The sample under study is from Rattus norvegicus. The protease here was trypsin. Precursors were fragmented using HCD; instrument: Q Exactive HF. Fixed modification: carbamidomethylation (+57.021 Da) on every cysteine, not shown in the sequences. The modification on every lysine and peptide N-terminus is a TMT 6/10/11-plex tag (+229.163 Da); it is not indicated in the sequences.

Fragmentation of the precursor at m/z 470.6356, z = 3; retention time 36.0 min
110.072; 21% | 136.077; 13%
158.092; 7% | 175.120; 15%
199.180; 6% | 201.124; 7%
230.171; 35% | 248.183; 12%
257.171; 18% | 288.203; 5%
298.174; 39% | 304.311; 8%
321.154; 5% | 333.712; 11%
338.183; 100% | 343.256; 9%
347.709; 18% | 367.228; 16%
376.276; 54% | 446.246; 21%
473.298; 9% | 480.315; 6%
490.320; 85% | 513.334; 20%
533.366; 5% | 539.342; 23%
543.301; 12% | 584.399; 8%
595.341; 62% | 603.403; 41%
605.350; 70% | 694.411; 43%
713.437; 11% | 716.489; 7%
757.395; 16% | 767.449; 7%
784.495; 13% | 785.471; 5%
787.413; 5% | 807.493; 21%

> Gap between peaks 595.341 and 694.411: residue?
A residue mass of 99.068, that of valine (V), matches the observed gap of 99.070.

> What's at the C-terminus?
Lysine, symbol K.

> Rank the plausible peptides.
HIDVLINK
Posterior probability: 0.99

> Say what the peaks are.
mz,ion
110.072,imm H
230.171,tag ion
298.174,b3 2+
347.709,b4 2+
367.228,b1
376.276,y1
473.298,y2-NH3
480.315,b2
490.320,y2
513.334,y7-H2O 2+
595.341,b3
603.403,y3
694.411,b4
716.489,y4
807.493,b5

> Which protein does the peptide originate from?
Sterol carrier protein 2 (Scp2, P11915), residues 143 to 150.

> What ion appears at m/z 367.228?
The peak at m/z 367.228 is assigned to b1, which represents the first residue (H), charge 1+.

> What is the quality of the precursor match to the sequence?
Error +3.0 ppm vs. calculated m/z 470.6342.

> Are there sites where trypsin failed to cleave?
It has none.